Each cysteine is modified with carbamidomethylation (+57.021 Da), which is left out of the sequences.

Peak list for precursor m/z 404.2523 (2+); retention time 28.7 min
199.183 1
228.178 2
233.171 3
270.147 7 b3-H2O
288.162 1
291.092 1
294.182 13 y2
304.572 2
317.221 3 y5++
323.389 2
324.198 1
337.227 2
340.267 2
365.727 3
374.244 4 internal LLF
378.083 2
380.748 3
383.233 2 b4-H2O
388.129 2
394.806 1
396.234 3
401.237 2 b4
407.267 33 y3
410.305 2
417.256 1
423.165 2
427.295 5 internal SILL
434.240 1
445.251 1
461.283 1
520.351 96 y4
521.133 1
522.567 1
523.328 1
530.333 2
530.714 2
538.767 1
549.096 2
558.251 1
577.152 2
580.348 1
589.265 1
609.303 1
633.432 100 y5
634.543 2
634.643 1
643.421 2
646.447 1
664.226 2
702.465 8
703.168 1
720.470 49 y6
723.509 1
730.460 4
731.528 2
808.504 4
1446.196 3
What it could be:
1) SSILLFK | 99%
Modifications: none | Calculated mass: 806.4902 Da | Precursor mass error: -0.2 ppm | Intensity explained: 78% | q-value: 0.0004

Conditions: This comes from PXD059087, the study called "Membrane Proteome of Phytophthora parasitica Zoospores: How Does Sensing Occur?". The biological source of the sample is Phytophthora nicotianae. The study asks which membrane proteins of Phytophthora parasitica zoospores could mediate environmental sensing, and whether they are polarized between flagella and cell body. Flagella and cell bodies were separated by vortexing, enriched for membrane proteins, gel-fractionated into bands and analysed by label-free LC-MS/MS in four biological replicates per fraction. The sample: material: zoospore flagella membrane fraction; time: zoospore stage; medium: V8 liquid medium, then 2% water agar for 7 days, zoospores released in water; extract: membrane-enriched (Mem-PER), SDS-PAGE gel band in-gel tryptic digest. Digested with trypsin. The experiment used timsTOF Pro as its mass spectrometer.